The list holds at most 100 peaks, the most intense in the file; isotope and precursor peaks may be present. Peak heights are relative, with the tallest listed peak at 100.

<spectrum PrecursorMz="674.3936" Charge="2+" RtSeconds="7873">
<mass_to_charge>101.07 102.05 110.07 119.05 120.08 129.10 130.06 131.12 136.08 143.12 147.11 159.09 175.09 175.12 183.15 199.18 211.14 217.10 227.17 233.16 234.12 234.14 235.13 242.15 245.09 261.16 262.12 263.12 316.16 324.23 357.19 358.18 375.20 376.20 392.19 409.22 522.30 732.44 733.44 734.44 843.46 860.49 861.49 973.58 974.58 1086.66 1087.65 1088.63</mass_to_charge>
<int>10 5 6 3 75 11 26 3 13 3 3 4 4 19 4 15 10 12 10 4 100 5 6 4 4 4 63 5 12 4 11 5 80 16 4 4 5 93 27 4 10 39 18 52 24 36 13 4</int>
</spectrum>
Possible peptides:
1) NFLLQPLLSFR: 99%
Elemental formula: C65H102N16O15
Monoisotopic mass: 1346.7711 Da
Error: +1.2 ppm
Matched intensity: 85%
Residues the ladder does not order: N1-F2, P6-L7, S9-F10
Peak labels: Imm-Q at 101.07, Imm-F at 120.08, y1 at 175.12, internal PL-CO at 183.15, internal LL-CO at 199.18, internal PL at 211.14, internal LL at 227.17, internal FL-CO at 233.16, a2 at 234.12, a2 isotope at 235.13, internal LQ at 242.15, b2-NH3 at 245.09, internal FL at 261.16, b2 at 262.12, b2 isotope at 263.12, internal PLL at 324.23, b3-H2O at 357.19, b3-NH3 at 358.18, b3 at 375.20, b3 isotope at 376.20, y3-NH3 at 392.19, y3 at 409.22, y4 at 522.30, y6 at 732.44, y6 isotope at 733.44, y6 2nd isotope at 734.44, y7-NH3 at 843.46, y7 at 860.49, y7 isotope at 861.49, y8 at 973.58, y8 isotope at 974.58, y9 at 1086.66

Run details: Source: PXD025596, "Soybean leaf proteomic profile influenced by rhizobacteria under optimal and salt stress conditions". Sample source (organism): Glycine max. The proteins were cleaved with trypsin. Data acquired on Q Exactive HF.